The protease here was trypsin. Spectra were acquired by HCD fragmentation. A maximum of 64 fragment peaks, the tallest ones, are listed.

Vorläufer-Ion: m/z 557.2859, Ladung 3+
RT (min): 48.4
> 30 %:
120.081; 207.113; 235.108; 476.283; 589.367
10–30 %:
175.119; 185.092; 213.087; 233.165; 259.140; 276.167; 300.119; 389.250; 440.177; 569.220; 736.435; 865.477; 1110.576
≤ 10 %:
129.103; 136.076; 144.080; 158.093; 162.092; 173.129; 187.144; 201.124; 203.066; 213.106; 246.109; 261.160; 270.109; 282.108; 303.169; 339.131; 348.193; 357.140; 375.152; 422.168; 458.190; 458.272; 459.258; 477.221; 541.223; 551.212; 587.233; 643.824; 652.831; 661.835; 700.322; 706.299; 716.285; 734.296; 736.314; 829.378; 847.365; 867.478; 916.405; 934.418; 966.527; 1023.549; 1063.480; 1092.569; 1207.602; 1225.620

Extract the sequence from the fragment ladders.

Precursor m/z 557.2859 at 3+ works out to 1668.836 Da neutral mass.

y ladder, read from the C-terminal end, beginning with water plus a proton (19.018):
y1 175.119: +156.101 = R
y2 276.167: +101.048 = T
y3 389.250: +113.083 = L/I
y4 476.283: +87.033 = S
y5 589.367: +113.084 = L/I
y6 736.435: +147.068 = F
y7 865.477: +129.042 = E
y8 966.527: +101.050 = T
y9 1023.549: +57.022 = G
y10 1110.576: +87.027 = S
Remaining mass between the last y ion and MH+: 559.27 = a gap (residues unknown)

The b series is read from the N-terminus and starts from a proton (1.007):
b2 235.108: +234.101 = possibly A + Y, or F + S, or H + P (order not shown)
b3 348.193: +113.085 = L/I
b? 934.418: +586.225 = a gap (residues unknown)

From b 348.193, y 1110.576 and the neutral mass: 212.08 = possibly D + P (order not shown)

Result: [gap 234.101]L[gap 212.08]SGTEFLSLTR, incomplete where a mass is shown. L is written for L/I.

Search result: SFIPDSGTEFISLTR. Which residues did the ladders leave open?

SF accounts for the 234.101 gap (calc. 234.100).
PD accounts for the 212.08 gap (calc. 212.080).
The peptide's calculated mass is 1668.836 Da.

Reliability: almost certain
Labelled peaks: 175.119: y1; 276.167: y2; 389.250: y3; 476.283: y4; 589.367: y5; 736.435: y6; 865.477: y7; 966.527: y8; 1023.549: y9; 1110.576: y10; 661.835: y12(2+); 235.108: b2; 348.193: b3; 934.418: b9; 158.093: y1-17; 259.140: y2-17; 458.272: y4-18; 459.258: y4-17; 1092.569: y10-18; 1207.602: y11-18; 652.831: y12-18(2+); 916.405: b9-18; 1063.480: b10-18; 207.113: a2; 173.129: int. IS-28; 185.092: int. PD-28; 201.124: int. IS; 203.066: int. DS; 213.087: int. PD; 233.165: int. FI-28; 246.109: int. SGT; 261.160: int. FI; 282.108: int. PDS-18; 300.119: int. PDS; 357.140: int. PDSG; 375.152: int. SGTE; 458.190: int. PDSGT; 587.233: int. PDSGTE; 120.081: immonium F